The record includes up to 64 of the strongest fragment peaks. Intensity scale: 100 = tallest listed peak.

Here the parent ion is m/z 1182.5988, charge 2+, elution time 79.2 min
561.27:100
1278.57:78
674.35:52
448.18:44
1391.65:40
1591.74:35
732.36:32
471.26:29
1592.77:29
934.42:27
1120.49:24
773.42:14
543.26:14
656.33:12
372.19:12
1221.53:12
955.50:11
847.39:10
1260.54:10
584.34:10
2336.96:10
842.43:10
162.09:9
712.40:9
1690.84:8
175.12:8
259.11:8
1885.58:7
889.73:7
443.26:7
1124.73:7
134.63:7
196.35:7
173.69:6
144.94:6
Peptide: [Acetyl]-FSGNLLVSLLGTWSDTSSGGPAR
Match confidence: 90%
Source protein: Protein transport protein Sec61 subunit alpha isoform 1 (SEC61A1, P61619) | Residues: 312-334 | Measured neutral mass: 2363.183 Da
Peaks accounted for:
175.12	y1
732.36	y8
847.39	y9
934.42	y10
1120.49	y11
1221.53	y12
1278.57	y13
1391.65	y14
1591.74	y16
1690.84	y17
448.18	b4
561.27	b5
674.35	b6
773.42	b7
1260.54	y13-H2O
259.11	b2-H2O
543.26	b5-H2O
656.33	b6-H2O
842.43	b8-H2O
955.50	b9-H2O
162.09	a1

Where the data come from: organism=Homo sapiens. Recorded for this sample: run type: fraction series; material: kidney cortex biopsy, pooled; fraction: gel slice 15. Proteins were proteolysed with trypsin. The instrument was Q Exactive HF.